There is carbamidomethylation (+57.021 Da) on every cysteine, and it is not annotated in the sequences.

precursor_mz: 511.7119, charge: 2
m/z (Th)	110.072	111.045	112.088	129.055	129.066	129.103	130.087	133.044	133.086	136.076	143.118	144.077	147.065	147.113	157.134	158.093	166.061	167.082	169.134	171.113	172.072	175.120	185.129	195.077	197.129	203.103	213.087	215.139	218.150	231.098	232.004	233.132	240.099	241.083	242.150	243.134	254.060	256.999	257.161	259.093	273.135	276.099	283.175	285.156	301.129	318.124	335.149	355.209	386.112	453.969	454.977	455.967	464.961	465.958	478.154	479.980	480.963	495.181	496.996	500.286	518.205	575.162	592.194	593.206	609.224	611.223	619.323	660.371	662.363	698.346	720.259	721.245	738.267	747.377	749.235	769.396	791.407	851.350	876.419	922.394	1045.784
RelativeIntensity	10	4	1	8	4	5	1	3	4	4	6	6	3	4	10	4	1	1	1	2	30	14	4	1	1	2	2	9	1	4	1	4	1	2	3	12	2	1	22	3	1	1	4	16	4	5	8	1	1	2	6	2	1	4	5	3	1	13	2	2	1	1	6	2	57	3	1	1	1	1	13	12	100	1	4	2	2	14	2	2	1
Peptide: (+43.01)-GAIENCCR [very strong, 99%]
Theoretical neutral mass: 1021.4069 Da
Mass error: +2.2 ppm
Bonds covered: 7 of 7
Observed mass: 1021.409 Da
Fragment matches: immonium R-NH3 (112.088); immonium C(cam) (133.044); a2 (144.077); internal-AI-CO (157.134); y1-NH3 (158.093); b2 (172.072); y1 (175.120); internal-AI (185.129); internal-IE-CO (215.139); internal-IE (243.134); a3 (257.161); b3 (285.156); y2-NH3 (318.124); y2 (335.149); y3-NH3 (478.154); y3 (495.181); y4-NH3 (592.194); y4 (609.224); y5-H2O (720.259); y5-NH3 (721.245); y5 (738.267); y6 (851.350); y7 (922.394)

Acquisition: Species: Homo sapiens. Sample details: strain: HEK293T; material: cells; method: Q Exactive, data-dependent MS/MS. The digest was prepared with trypsin. Fragment ions were generated by HCD.